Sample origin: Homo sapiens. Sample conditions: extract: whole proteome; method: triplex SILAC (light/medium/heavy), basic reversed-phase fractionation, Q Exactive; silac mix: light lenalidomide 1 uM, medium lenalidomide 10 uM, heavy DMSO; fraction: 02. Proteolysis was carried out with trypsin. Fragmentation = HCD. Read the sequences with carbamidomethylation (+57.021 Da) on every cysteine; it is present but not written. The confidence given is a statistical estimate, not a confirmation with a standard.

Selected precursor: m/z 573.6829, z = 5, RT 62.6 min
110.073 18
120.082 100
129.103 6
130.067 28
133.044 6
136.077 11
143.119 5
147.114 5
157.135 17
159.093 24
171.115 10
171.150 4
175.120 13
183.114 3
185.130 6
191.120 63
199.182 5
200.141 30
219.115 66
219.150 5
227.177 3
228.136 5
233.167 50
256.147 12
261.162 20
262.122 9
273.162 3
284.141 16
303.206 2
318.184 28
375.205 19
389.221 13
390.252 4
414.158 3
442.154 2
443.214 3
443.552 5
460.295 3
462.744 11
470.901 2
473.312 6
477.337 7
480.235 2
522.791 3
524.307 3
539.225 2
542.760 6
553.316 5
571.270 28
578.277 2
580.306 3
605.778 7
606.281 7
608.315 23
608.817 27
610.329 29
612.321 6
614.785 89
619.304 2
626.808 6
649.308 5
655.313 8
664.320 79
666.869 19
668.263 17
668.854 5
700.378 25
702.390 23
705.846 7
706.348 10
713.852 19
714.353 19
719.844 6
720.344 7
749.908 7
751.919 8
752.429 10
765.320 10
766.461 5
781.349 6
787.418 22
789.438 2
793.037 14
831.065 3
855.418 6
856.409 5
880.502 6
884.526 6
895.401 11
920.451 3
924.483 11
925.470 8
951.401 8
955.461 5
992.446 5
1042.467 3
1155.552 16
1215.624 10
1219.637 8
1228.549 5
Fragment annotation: [(110.073, "imm H"), (120.082, "imm F"), (133.044, "imm C(cam)"), (136.077, "imm Y"), (159.093, "imm W"), (175.120, "y1"), (200.141, "NI-CO internal"), (228.136, "NI internal"), (233.167, "a2"), (256.147, "PW-CO internal"), (261.162, "b2"), (262.122, "FN internal"), (284.141, "PW internal"), (375.205, "b3"), (390.252, "y3"), (442.154, "SGCH internal"), (443.214, "y11+++"), (462.744, "y7++"), (542.760, "y8++"), (553.316, "y4"), (571.270, "y9++"), (578.277, "b10++"), (605.778, "y10-H2O++"), (606.281, "y10-NH3++"), (614.785, "y10++"), (626.808, "b11++"), (655.313, "y11-H2O++"), (664.320, "y11++"), (700.378, "y5"), (713.852, "y12++"), (714.353, "y12++ 13C"), (719.844, "b12++"), (720.344, "b12++ 13C"), (787.418, "y6"), (793.037, "y20+++"), (855.418, "y14++"), (924.483, "y7"), (955.461, "b8"), (1155.552, "b10"), (1228.549, "y10")]
Call: LFNISDQHAEPWVVSGCHSFYSKR
Confidence in the match: 0.99
Modifications: only the fixed ones | Formula: C129H186N36O37S | Precursor error: +9.8 ppm | Share of listed intensity explained: 55% | Bond coverage: 17 of 23 | From protein: Anaphase-promoting complex subunit 7 (ANAPC7, Q9UJX3) | Position in protein: 297-320 | Organism: Homo sapiens | Observed mass: 2863.378 Da | Residues whose order the peaks leave open: L1-F2, S5-H8, A9-E10, S22-K23